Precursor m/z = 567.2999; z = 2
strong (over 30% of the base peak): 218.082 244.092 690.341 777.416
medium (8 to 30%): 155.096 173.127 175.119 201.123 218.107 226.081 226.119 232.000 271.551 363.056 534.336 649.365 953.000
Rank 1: ENIQDLVFR
ID confidence: 99%
Precursor error: -2.1 ppm | Explained intensity: 34% | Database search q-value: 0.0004 | Measured neutral mass: 1132.585 Da | Order taken from the database: E1-N2, L6-F8
Identified fragments:
777.416  y6
244.092  b2
175.119  y1
534.336  y4
649.365  y5
226.081  b2-H2O

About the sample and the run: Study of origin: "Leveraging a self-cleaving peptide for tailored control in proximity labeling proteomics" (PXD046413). Species: Homo sapiens. Conditions of this sample: material: cells; extract: streptavidin pull-down of biotinylated proteins. The peptides come from proteins digested with trypsin. Instrument | Q Exactive HF. Charge deconvolution was applied to those fragments whose charge was readable.